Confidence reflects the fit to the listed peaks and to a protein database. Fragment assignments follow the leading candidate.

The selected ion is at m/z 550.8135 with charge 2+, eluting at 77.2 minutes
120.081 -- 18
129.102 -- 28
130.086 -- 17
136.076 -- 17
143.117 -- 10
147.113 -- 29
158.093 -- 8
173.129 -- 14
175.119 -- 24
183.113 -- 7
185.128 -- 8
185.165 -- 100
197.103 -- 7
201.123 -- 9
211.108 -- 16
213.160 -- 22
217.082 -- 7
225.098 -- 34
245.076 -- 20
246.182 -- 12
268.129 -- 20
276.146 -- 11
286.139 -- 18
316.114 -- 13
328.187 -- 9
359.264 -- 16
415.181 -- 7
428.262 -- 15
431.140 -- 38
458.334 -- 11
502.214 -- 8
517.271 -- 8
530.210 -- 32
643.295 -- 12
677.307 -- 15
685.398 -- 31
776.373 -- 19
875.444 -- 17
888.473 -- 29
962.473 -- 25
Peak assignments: 147.113: y1, 246.182: y2, 359.264: y3, 458.334: y4, 888.473: y8, 213.160: b2, 328.187: b3, 643.295: b6, 129.102: y1-H2O, 130.086: y1-NH3, 185.165: a2, 286.139: int ADV, 316.114: int DEA, 415.181: int EADV, 431.140: int DEAD
Candidate sequences:
- VIDEADVIVK: 0.99
Modified residues: none
Error: -0.0 ppm
Intensity explained: 47%
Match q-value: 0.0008
Taxon: Aspergillus fumigatus
Precursor neutral mass: 1099.612 Da
Residues the ladder does not order: V1-I2, E4-D6

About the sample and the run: This one is from Aspergillus fumigatus CEA10. Experimental condition: strain: CEA10; extract: SDS buffer extract. Digestion: trypsin. What were the spectra measured on? Q Exactive HF.